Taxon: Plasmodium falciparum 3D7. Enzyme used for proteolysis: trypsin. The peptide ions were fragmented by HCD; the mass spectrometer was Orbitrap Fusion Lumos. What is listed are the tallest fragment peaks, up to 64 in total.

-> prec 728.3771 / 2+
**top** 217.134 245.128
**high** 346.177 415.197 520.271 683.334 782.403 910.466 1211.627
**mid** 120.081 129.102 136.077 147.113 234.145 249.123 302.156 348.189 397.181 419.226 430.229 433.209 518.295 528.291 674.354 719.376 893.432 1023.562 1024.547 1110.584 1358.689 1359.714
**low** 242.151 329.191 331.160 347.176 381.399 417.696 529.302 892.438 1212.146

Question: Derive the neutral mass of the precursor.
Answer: Neutral mass = 2 × (m/z − 1.00728) = 1454.740 Da.

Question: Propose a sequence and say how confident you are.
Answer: PFTSIQVYTANSK (99%)

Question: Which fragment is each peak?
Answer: 120.08: F immonium, 129.10: y(1)-H2O, 136.08: Y immonium, 147.11: y(1), 217.13: a(2), 234.15: y(2), 242.15: internal-IQ, 245.13: b(2), 249.12: internal-FT, 331.16: y(3)-NH3, 346.18: b(3), 348.19: y(3), 415.20: b(4)-H2O, 419.23: y(4), 430.23: internal-TSIQ, 433.21: b(4), 520.27: y(5), 528.29: b(5)-H2O, 674.35: b(6), 683.33: y(6), 719.38: prec-H2O(2+), 782.40: y(7), 892.44: y(8)-H2O, 893.43: y(8)-NH3, 910.47: y(8), 1023.56: y(9), 1110.58: y(10), 1211.63: y(11), 1358.69: y(12)

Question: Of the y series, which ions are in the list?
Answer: y1, y2, y3, y4, y5, y6, y7, y8, y9, y10, y11 and y12.

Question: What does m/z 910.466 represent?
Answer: The peak at m/z 910.466 is assigned to y(8), which represents the last 8 residues (QVYTANSK), charge 1+.